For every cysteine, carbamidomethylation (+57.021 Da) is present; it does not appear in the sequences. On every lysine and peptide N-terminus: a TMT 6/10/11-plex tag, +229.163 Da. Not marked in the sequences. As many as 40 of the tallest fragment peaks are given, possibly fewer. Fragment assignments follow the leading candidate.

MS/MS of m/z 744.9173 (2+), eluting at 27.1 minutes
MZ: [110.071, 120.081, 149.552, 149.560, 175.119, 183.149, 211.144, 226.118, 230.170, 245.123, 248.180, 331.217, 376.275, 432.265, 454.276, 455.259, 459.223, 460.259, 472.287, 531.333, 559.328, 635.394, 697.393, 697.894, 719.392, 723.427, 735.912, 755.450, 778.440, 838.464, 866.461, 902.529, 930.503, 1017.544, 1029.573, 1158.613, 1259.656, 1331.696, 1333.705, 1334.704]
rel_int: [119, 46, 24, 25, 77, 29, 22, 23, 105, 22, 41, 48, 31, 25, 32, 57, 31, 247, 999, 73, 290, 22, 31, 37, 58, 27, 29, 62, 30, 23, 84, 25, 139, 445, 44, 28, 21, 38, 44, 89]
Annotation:
y1	175.119
y4	472.287
y8	930.503
y9	1029.573
y10	1158.613
b1	331.217
b2	460.259
b3	559.328
b5	755.450
b7	1017.544
y2-17	245.123
y4-18	454.276
y4-17	455.259
a2	432.265
a3	531.333
precursor-18^2	735.912
internal PL-28	183.149
internal PL	211.144
internal PVFD	459.223
immonium F	120.081
intact tag	230.170
Putative peptide: TEVPVFDPLSR
ID confidence: 0.99
Modifications: only the fixed ones
Molecular formula: C65[13C]4H110N15[15N]O20
Matched intensity: 78%
Bond coverage: 6 of 10
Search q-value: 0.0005
Precursor neutral mass: 1487.820 Da

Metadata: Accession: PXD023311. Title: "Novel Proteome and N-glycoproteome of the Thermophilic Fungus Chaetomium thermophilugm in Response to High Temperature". The sample was taken from Thermochaetoides thermophila. Sample details: strain: CGMCC 3.17990; material: mycelium; medium: CCM medium; time: 3 days growth; temperature: 30, 50 and 55 °C mixed in one TMT set; fraction: 2. Enzymatic digestion was performed using trypsin. Acquired on Q Exactive Plus with HCD.